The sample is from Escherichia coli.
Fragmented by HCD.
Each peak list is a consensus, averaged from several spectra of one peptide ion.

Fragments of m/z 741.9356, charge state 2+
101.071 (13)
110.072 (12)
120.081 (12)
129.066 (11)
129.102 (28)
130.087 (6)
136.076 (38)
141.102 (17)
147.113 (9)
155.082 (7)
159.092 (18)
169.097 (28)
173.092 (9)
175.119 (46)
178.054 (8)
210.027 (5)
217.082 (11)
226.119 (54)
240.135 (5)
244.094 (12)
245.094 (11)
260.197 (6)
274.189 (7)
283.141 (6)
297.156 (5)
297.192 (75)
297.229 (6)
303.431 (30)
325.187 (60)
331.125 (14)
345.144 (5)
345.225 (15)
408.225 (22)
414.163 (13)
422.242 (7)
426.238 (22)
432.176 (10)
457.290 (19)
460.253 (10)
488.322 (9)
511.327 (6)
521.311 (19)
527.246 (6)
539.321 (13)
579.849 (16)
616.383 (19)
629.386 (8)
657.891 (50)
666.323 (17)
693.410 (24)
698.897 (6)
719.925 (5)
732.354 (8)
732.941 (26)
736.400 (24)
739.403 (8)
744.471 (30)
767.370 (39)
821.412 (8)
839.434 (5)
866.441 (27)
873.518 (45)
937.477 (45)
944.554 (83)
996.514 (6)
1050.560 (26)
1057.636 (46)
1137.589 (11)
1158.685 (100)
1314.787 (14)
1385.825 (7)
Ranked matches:
* PAGVTLAEKQTLVR (near certain)
Elemental formula: C65H115N19O20; Theoretical neutral mass: 1481.8566 Da; Backbone bonds with an ion: 12 of 13; From protein: Periplasmic oligopeptide-binding protein OppA (oppA, P23843); Taxon: Escherichia coli; Residues whose order the peaks leave open: T11-L12
Fragment assignments: 175.119 [y(1)], 274.189 [y(2)], 488.322 [y(4)], 616.383 [y(5)], 744.471 [y(6)], 873.518 [y(7)], 944.554 [y(8)], 1057.636 [y(9)], 1158.685 [y(10)], 579.849 [y(10)++], 629.386 [y(11)++], 1314.787 [y(12)], 657.891 [y(12)++], 1385.825 [y(13)], 693.410 [y(13)++], 169.097 [b(2)], 226.119 [b(3)], 325.187 [b(4)], 426.238 [b(5)], 539.321 [b(6)], 739.403 [b(8)], 408.225 [b(5)-H2O], 521.311 [b(6)-H2O], 141.102 [a(2)], 297.192 [a(4)], 511.327 [a(6)], 732.941 [precursor-H2O++], 129.066 [AG internal], 101.071 [imm. Q]